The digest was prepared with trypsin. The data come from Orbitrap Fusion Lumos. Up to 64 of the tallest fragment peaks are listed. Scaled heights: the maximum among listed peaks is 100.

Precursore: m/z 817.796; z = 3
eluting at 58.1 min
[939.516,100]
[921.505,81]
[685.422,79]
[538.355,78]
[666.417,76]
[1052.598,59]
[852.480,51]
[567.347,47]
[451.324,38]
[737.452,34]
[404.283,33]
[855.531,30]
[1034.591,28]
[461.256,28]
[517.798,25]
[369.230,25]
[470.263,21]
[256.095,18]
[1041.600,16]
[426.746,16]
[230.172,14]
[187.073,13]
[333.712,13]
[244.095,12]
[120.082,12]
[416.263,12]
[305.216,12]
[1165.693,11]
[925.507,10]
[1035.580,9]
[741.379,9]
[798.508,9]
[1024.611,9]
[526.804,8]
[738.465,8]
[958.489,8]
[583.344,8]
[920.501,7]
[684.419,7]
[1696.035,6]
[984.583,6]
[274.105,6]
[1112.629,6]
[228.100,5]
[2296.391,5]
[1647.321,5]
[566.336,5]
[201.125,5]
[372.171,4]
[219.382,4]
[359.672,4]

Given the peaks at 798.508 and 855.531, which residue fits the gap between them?
Spacing 57.023 -> glycine (G), residue mass 57.021.

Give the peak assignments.
  451.324 y1 +K[TMTpro]
  538.355 y2 +S
  685.422 y3 +F
  798.508 y4 +L
  855.531 y5 +G
  984.583 y6 +E
  1041.600 y7 +G
  1112.629 y8 +A
  404.283 b1 +[TMTpro]-V
  567.347 b2 +Y
  666.417 b3 +V
  737.452 b4 +A
  852.480 b5 +D
  939.516 b6 +S
  1052.598 b7 +L
  1165.693 b8 +I
  921.505 b6-H2O
  1034.591 b7-H2O
  187.073 internal AD
  201.125 internal SL
  244.095 internal GEG
  256.095 internal ADS-H2O
  274.105 internal ADS
  120.082 Imm-F
  305.216 tag ion

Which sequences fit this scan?
[TMTpro]-VYVADSLISSAGEGLFSK[TMTpro]
Conf.: firm

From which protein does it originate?
Histone-lysine N-methyltransferase SETD7 (Setd7, Q8VHL1), residues 216 to 233.

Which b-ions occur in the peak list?
b1, b2, b3, b4, b5, b6, b7 and b8.

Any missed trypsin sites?
There are none.

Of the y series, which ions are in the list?
y1, y2, y3, y4, y5, y6, y7 and y8.